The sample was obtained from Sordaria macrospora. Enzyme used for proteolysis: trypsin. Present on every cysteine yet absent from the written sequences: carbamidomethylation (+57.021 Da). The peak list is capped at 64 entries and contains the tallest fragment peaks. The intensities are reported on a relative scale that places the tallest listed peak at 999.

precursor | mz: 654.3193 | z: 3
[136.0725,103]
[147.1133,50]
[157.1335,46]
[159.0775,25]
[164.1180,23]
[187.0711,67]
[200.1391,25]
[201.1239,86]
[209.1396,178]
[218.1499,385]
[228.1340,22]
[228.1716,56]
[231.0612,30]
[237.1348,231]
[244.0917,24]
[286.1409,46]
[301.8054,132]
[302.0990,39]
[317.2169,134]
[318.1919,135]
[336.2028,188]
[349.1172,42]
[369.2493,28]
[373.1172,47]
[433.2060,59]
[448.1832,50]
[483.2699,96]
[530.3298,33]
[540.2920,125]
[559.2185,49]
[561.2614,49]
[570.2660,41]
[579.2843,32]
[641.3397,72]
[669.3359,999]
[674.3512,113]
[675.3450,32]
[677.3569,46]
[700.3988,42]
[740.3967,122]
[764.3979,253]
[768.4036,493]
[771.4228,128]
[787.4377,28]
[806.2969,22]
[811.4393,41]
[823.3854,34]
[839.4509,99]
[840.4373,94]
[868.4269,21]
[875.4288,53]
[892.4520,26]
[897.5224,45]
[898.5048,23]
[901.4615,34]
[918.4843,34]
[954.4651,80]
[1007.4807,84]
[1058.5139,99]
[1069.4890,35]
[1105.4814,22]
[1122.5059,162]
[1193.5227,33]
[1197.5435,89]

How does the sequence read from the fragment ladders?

Taking the precursor at m/z 654.3193 with its charge of 3+, we get a neutral mass of 1959.936 Da.

The y-ion series, read from the C-terminus, with a start of 19.018 (water plus a proton):
y2 218.1499: +199.1321 = a gap that fits A + K (order open)
y3 317.2169: +99.0670 = V
y5 530.3298: +213.1129 = a gap that fits G + R, or N + V (order open)
y6 677.3569: +147.0271 = M(+15.99)
y7 764.3979: +87.0410 = S
y8 892.4520: +128.0541 = Q
y9 1007.4807: +115.0287 = D
y10 1122.5059: +115.0252 = D
Delta mass, final y ion to intact peptide (MH+): 838.44 = residues not identified by this step

Beginning at a proton (1.007), read the b ions from the N-terminus:
b2 237.1348: +236.1275 = a gap that fits H + V (order open)
b3 336.2028: +99.0680 = V
b4 483.2699: +147.0671 = F
b5 540.2920: +57.0221 = G
b6 669.3359: +129.0439 = E
b7 768.4036: +99.0677 = V
b8 839.4509: +71.0473 = A
b9 954.4651: +115.0142 = D
b10 1069.4890: +115.0239 = D
b11 1197.5435: +128.0545 = Q

Sequence with mass gaps: <gap 236.1275>VFGEVADDQSM(ox)<gap 213.1129>V<gap 199.1321>.

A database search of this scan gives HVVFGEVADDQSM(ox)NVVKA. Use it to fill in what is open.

- HV: calculated 236.127, observed 236.1275
- NV: calculated 213.111, observed 213.1129
- KA: calculated 199.132, observed 199.1321
Total: 1959.936 Da calculated, 1959.936 Da from the precursor.

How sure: 0.99
Peak annotations:
- GE-CO internal, 159.0775
- GE internal, 187.0711
- y2-H2O, 200.1391
- y2-NH3, 201.1239
- a2, 209.1396
- y2, 218.1499
- VK internal, 228.1716
- DD internal, 231.0612
- b2, 237.1348
- DQ internal, 244.0917
- GEV internal, 286.1409
- ADD internal, 302.0990
- y3, 317.2169
- b3-H2O, 318.1919
- b3, 336.2028
- SM(ox)N internal, 349.1172
- VFGE internal, 433.2060
- SM(ox)NV internal, 448.1832
- b4, 483.2699
- y5, 530.3298
- b5, 540.2920
- a6, 641.3397
- b6, 669.3359
- y6, 677.3569
- y7-CH4SO, 700.3988
- y7, 764.3979
- b7, 768.4036
- a8, 811.4393
- b8, 839.4509
- y8-NH3, 875.4288
- y8, 892.4520
- b9, 954.4651
- y9, 1007.4807
- y10-CH4SO, 1058.5139
- b10, 1069.4890
- y10-NH3, 1105.4814
- y10, 1122.5059
- b11, 1197.5435